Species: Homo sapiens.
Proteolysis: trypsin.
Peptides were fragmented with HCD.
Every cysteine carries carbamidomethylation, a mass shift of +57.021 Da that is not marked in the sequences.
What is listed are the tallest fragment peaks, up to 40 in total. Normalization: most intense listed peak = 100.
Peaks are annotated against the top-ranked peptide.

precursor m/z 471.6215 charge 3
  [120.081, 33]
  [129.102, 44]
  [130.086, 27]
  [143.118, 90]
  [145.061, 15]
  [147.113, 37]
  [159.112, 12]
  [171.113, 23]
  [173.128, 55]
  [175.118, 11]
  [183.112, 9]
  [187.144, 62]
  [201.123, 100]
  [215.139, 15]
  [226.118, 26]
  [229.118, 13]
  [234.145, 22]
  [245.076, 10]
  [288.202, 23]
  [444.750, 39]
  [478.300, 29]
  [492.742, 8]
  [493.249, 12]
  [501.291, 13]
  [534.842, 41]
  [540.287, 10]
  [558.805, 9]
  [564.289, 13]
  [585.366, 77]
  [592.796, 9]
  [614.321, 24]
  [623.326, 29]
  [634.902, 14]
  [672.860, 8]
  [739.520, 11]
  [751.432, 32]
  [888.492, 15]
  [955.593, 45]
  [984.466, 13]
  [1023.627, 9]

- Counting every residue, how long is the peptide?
  Its length is 13 residues.

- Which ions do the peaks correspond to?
  y1 +K (147.113) | y6 (739.520) | y8 +SE (955.593) | y8++ (478.300) | y9++ +L (534.842) | y10++ +T (585.366) | y11++ +V (634.902) | b2 +GS (145.061) | y1-H2O (129.102) | y1-NH3 (130.086) | b3-H2O (226.118)

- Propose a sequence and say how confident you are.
  1) GSVTLSEIRLPLK | 99%

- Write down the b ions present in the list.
  b2.

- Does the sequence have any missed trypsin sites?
  1 left uncut: after R9.